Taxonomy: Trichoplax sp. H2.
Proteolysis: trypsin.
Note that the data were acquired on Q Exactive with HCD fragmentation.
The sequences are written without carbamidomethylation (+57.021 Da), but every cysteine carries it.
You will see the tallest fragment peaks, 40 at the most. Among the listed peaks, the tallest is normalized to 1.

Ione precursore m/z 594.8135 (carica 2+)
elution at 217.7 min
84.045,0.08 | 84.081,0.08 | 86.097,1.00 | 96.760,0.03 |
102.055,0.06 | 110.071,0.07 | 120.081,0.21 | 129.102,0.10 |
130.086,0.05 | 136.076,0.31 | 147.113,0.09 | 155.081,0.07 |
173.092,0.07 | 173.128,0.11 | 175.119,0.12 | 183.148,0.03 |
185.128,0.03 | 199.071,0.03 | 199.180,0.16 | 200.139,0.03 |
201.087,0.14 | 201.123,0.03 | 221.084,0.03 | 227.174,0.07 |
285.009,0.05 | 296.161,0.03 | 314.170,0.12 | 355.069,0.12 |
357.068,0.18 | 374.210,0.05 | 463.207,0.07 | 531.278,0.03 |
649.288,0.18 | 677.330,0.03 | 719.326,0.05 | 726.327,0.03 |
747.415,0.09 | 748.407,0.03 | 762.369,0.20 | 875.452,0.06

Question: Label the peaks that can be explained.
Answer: 84.045: imm. E-H2O; 86.097: imm. L/I; 102.055: a1; 173.092: a2; 175.119: y1; 185.128: internal AL; 199.180: internal LL-CO; 201.087: b2; 227.174: internal LL; 296.161: b3-H2O; 314.170: b3; 463.207: y3; 649.288: y4; 762.369: y5; 875.452: y6

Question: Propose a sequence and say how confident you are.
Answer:
1. EALLLWCQR (confidence 0.99)

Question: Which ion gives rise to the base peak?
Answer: You are looking at imm. L/I at m/z 86.097, which corresponds to the immonium ion of leucine or isoleucine.